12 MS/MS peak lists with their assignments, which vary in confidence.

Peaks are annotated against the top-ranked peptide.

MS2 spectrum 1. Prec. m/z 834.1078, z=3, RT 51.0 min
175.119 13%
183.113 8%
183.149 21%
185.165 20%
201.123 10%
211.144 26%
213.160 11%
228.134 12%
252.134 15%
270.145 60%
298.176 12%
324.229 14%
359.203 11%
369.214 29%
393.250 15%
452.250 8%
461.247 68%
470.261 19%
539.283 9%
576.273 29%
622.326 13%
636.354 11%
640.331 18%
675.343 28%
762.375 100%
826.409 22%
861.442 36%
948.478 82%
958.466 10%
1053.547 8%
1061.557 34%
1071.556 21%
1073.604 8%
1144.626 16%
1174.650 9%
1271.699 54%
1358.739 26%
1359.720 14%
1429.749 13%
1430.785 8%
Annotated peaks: 175.12 -> y1 | 461.25 -> y4 | 576.27 -> y5 | 675.34 -> y6 | 762.38 -> y7 | 861.44 -> y8 | 948.48 -> y9 | 1061.56 -> y10 | 1174.65 -> y11 | 1271.70 -> y12 | 636.35 -> y12++ | 1358.74 -> y13 | 1429.75 -> y14 | 270.15 -> b2 | 369.21 -> b3 | 470.26 -> b4 | 958.47 -> b8 | 1071.56 -> b9 | 252.13 -> b2-H2O | 452.25 -> b4-H2O | 539.28 -> b5-H2O | 640.33 -> b6-H2O | 826.41 -> b7-H2O | 1053.55 -> b9-H2O | 183.11 -> internal VT-H2O | 183.15 -> internal PL-CO | 201.12 -> internal VT | 211.14 -> internal PL | 228.13 -> internal NL | 298.18 -> internal SPL | 324.23 -> internal PLL
Candidate: (ac)-LNVTSTWNLASPLLSVSVDGTQR - 0.85

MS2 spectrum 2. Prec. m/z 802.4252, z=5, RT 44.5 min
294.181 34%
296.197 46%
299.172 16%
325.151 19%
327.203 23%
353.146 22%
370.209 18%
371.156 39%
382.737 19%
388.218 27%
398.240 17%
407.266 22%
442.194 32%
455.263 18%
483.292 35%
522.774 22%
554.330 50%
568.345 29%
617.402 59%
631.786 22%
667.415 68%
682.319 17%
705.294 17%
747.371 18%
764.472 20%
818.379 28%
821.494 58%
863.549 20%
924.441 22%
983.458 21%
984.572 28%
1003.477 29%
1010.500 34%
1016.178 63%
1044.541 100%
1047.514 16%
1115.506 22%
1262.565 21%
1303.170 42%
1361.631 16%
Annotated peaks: 294.18 -> y2 | 407.27 -> y3 | 617.40 -> y5 | 382.74 -> y6++ | 821.49 -> y7 | 984.57 -> y8 | 1047.51 -> y17++ | 1303.17 -> y22++ | 1016.18 -> y27+++ | 568.35 -> b7 | 667.42 -> b8 | 764.47 -> b9 | 863.55 -> b10 | 296.20 -> internal VPV | 299.17 -> internal AAGV | 327.20 -> internal AIAA | 371.16 -> internal PGTD | 442.19 -> internal PGTDA
Candidate: AIAIAAGVPVVPGTDAPITSLH(cam)EAHEFSNTYGFPIIFK - 0.10 or AIAIAAGVPVVPGTDAPITSLHEAH(cam)EFSNTYGFPIIFK - 0.10 or AIAIAAGVPVVPGTDAPITSLHEAHE(cam)FSNTYGFPIIFK - 0.05 or AIAIAAGVPVVPGTDAPITSLHE(cam)AHEFSNTYGFPIIFK - 0.05
The fragments leave the site open.

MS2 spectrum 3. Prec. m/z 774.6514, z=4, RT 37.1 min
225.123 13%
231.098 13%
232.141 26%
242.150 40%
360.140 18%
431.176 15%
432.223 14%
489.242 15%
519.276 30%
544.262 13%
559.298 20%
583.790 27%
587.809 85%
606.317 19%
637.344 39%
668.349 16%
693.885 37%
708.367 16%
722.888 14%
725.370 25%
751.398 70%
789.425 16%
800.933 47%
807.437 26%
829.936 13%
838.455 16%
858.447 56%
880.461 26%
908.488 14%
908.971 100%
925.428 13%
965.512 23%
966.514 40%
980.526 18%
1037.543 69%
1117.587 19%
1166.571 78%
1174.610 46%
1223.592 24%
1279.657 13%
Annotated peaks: 232.14 -> y2 | 432.22 -> y4 | 725.37 -> y6 | 838.46 -> y7 | 966.51 -> y8 | 1174.61 -> y10 | 587.81 -> y10++ | 637.34 -> y11++ | 693.89 -> y12++ | 751.40 -> y13++ | 800.93 -> y14++ | 858.45 -> y15++ | 908.97 -> y16++ | 606.32 -> y16+++ | 965.51 -> y17++ | 242.15 -> b2 | 708.37 -> b6 | 807.44 -> b7 | 908.49 -> b8 | 1166.57 -> b10 | 583.79 -> b10++ | 1279.66 -> b11 | 225.12 -> b2-NH3 | 789.43 -> b7-H2O | 231.10 -> internal TE | 360.14 -> internal TEE | 431.18 -> internal TDVD
Candidate: LQVEHTVTEEITDVDLVHAQIH(cam)VAEGR - 0.40 or LQVEHTVTEEITDVDLVHAQIHVAE(cam)GR - 0.30
The fragments leave the site open.

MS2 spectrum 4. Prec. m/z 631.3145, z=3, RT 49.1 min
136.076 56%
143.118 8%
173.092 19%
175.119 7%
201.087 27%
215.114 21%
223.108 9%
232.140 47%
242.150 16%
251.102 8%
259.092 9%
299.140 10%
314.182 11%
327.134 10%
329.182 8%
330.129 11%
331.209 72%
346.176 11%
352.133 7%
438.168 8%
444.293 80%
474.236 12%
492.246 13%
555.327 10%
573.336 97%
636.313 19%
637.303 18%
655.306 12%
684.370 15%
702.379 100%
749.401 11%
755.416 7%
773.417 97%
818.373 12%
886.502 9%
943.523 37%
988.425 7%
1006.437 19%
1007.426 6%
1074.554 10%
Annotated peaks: none
Candidate: no peptide assigned

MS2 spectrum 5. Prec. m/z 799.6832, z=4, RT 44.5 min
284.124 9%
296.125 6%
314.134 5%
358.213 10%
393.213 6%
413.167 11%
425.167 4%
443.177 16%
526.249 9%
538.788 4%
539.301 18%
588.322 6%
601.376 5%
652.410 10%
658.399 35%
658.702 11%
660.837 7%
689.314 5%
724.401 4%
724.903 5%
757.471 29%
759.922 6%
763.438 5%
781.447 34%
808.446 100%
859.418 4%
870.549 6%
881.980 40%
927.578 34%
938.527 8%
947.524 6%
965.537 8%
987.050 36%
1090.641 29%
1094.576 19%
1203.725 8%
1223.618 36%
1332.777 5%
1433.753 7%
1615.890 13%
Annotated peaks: 601.38 -> y5 | 658.40 -> y6 | 757.47 -> y7 | 870.55 -> y8 | 927.58 -> y9 | 1090.64 -> y10 | 1203.73 -> y11 | 1332.78 -> y12 | 724.40 -> y13++ | 759.92 -> y14++ | 1615.89 -> y15 | 808.45 -> y15++ | 539.30 -> y15+++ | 881.98 -> y16++ | 588.32 -> y16+++ | 938.53 -> y17++ | 987.05 -> y18++ | 652.41 -> b6 | 781.45 -> b7 | 965.54 -> b9 | 1094.58 -> b10 | 1223.62 -> b11 | 660.84 -> b12++ | 1433.75 -> b13 | 763.44 -> b7-H2O | 947.52 -> b9-H2O | 538.79 -> b10-H2O++ | 284.12 -> internal PAD | 296.13 -> internal EPS-H2O | 314.13 -> internal EPS | 358.21 -> internal PLF | 413.17 -> internal PADE | 443.18 -> internal EPSE | 526.25 -> internal PADEL | 689.31 -> internal PADELY | 724.90 -> y13++ isotope
Candidate: KLD(-h2o)VTIEPSEEPLFPADELYGIVGANLKR - 0.75 or KLDVT(-h2o)IEPSEEPLFPADELYGIVGANLKR - 0.05 or KLDVTIE(-h2o)PSEEPLFPADELYGIVGANLKR - 0.05
The fragments leave the site open.

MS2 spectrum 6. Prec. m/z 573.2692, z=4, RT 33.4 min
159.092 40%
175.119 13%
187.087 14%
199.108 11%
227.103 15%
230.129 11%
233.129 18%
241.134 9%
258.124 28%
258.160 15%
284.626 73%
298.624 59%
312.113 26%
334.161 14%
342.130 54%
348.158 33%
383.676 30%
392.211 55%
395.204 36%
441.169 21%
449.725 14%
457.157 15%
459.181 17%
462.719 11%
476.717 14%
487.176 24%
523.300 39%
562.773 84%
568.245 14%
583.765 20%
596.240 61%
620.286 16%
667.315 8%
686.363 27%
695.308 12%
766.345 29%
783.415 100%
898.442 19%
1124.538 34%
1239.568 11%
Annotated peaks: 175.12 -> y1 | 395.20 -> y3 | 523.30 -> y4 | 686.36 -> y5 | 783.42 -> y6 | 392.21 -> y6++ | 898.44 -> y7 | 449.73 -> y7++ | 1124.54 -> y9 | 562.77 -> y9++ | 1239.57 -> y10 | 620.29 -> y10++ | 312.11 -> b2 | 459.18 -> b3 | 596.24 -> b4 | 298.62 -> b4++ | 695.31 -> b5 | 348.16 -> b5++ | 766.35 -> b6 | 383.68 -> b6++ | 476.72 -> b7++ | 583.77 -> b9++ | 441.17 -> b3-H2O | 568.25 -> a4 | 667.32 -> a5 | 199.11 -> internal PE-CO | 227.10 -> internal PE | 230.13 -> internal AW-CO | 258.12 -> internal AW | 342.13 -> internal DPE | 457.16 -> internal DPED | 159.09 -> Imm-W
Candidate: (carb)-HMFHVAWVDPEDPYKGYR - 0.85

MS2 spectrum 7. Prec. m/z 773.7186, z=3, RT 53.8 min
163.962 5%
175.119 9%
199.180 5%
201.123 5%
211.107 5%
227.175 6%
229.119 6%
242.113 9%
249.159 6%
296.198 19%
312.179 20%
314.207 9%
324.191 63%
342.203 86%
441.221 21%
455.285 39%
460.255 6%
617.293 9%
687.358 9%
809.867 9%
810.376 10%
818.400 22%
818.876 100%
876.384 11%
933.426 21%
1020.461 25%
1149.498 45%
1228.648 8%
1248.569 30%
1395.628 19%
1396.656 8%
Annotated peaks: 175.12 -> y1 | 312.18 -> y2 | 441.22 -> y3 | 687.36 -> y5 | 818.40 -> y6 | 933.43 -> y7 | 1020.46 -> y8 | 1149.50 -> y9 | 1248.57 -> y10 | 1395.63 -> y11 | 818.88 -> y14++ | 876.38 -> y15++ | 229.12 -> b2 | 342.20 -> b3 | 455.29 -> b4 | 809.87 -> y14-H2O++ | 211.11 -> b2-H2O | 324.19 -> b3-H2O | 201.12 -> a2 | 314.21 -> a3 | 199.18 -> internal LL-CO | 227.18 -> internal LL | 242.11 -> internal PGS | 617.29 -> internal PGSFVE | 810.38 -> y14-H2O++ isotope
Candidate: (fo)-ISLLLDPGSFVESDMFVEHR - 0.90

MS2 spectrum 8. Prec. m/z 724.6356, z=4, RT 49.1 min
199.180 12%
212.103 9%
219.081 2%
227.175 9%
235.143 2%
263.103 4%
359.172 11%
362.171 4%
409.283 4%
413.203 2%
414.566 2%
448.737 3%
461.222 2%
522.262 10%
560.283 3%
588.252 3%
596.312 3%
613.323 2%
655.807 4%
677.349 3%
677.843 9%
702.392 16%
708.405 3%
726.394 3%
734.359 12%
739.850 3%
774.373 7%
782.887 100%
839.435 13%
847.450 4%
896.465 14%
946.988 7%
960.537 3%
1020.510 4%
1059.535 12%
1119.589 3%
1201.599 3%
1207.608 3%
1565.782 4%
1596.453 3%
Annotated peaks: 702.39 -> y6 | 896.47 -> y7 | 448.74 -> y7++ | 1059.54 -> y8 | 677.35 -> y10++ | 734.36 -> y11++ | 782.89 -> y12++ | 522.26 -> y12+++ | 839.44 -> y13++ | 227.18 -> b2 | 1119.59 -> b10 | 774.37 -> y12-NH3++ | 409.28 -> b4-H2O | 726.39 -> b7-H2O | 199.18 -> a2 | 212.10 -> internal PN | 263.10 -> internal FD | 359.17 -> internal PNF | 362.17 -> internal FDV
Candidate: LILSETSIFDVLPNFFYH(cam)SNQVVR - 0.40

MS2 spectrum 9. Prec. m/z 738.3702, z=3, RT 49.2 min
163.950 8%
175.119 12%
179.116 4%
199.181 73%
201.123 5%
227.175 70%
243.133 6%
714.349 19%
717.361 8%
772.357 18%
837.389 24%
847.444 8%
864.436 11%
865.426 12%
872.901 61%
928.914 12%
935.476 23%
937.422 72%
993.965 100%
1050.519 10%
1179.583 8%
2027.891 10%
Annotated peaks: 175.12 -> y1 | 717.36 -> y6 | 864.44 -> y7 | 935.48 -> y8 | 714.35 -> y12++ | 837.39 -> y14++ | 872.90 -> y15++ | 993.97 -> y17++ | 227.18 -> b2 | 937.42 -> b8 | 1050.52 -> b9 | 928.91 -> y16-NH3++ | 199.18 -> a2 | 243.13 -> internal LE
Candidate: LLLEAMDELEVAFNNTNVR with a sodium ion in place of a proton (+21.982 Da); the site is not settled - 0.90

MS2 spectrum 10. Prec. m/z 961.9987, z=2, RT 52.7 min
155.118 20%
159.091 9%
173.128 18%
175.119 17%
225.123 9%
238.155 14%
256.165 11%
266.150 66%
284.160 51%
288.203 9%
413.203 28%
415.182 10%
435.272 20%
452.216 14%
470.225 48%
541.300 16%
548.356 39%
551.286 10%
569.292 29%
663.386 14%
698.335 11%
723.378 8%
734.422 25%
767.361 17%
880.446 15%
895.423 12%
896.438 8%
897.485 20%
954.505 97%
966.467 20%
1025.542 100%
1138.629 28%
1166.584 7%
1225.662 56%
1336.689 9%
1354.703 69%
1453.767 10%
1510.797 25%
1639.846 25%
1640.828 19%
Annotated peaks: 175.12 -> y1 | 288.20 -> y2 | 435.27 -> y3 | 548.36 -> y4 | 663.39 -> y5 | 734.42 -> y6 | 897.49 -> y7 | 954.51 -> y8 | 1025.54 -> y9 | 1138.63 -> y10 | 1225.66 -> y11 | 1354.70 -> y12 | 1453.77 -> y13 | 1510.80 -> y14 | 1639.85 -> y15 | 284.16 -> b2 | 413.20 -> b3 | 470.23 -> b4 | 569.29 -> b5 | 698.34 -> b6 | 1336.69 -> y12-H2O | 266.15 -> b2-H2O | 452.22 -> b4-H2O | 551.29 -> b5-H2O | 767.36 -> b7-H2O | 880.45 -> b8-H2O | 256.17 -> a2 | 541.30 -> a5 | 415.18 -> internal EGVE
Candidate: (ac)-IQEGVESLAGYADIFLR - 0.80

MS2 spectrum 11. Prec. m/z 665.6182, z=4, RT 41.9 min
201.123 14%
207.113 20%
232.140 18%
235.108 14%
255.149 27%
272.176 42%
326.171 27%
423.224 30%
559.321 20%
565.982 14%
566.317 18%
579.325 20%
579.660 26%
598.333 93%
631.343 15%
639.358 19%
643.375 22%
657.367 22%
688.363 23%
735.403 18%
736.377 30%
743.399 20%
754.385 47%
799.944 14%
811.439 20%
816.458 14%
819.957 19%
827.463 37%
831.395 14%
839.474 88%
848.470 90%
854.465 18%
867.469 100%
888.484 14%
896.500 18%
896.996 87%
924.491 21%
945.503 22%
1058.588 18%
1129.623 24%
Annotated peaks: 559.32 -> y4 | 688.36 -> y5 | 816.46 -> y6 | 945.50 -> y7 | 1058.59 -> y8 | 1129.62 -> y9 | 743.40 -> y12++ | 799.94 -> y13++ | 848.47 -> y14++ | 565.98 -> y14+++ | 897.00 -> y15++ | 598.33 -> y15+++ | 754.39 -> b8 | 867.47 -> b9 | 888.48 -> y15-NH3++ | 736.38 -> b8-H2O | 579.33 -> b12-NH3++ | 201.12 -> a2 | 839.47 -> a9 | 326.17 -> internal PLD | 423.22 -> internal PPLD | 566.32 -> y14+++ isotope
Candidate: VEGRPGASLPPLDLQALEKELVD(cam)R - 0.25

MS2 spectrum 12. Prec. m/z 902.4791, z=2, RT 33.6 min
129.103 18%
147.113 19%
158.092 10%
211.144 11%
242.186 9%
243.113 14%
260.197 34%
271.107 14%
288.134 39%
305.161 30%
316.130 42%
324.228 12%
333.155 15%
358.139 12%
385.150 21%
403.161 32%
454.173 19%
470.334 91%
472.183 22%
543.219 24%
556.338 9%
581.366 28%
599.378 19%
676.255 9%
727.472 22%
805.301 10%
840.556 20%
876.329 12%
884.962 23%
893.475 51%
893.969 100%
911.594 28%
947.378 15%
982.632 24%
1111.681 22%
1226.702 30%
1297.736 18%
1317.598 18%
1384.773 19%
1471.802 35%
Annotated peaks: none
Candidate: none found

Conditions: Origin (species): Homo sapiens. Cleaved with trypsin. Instrument: Q Exactive, HCD.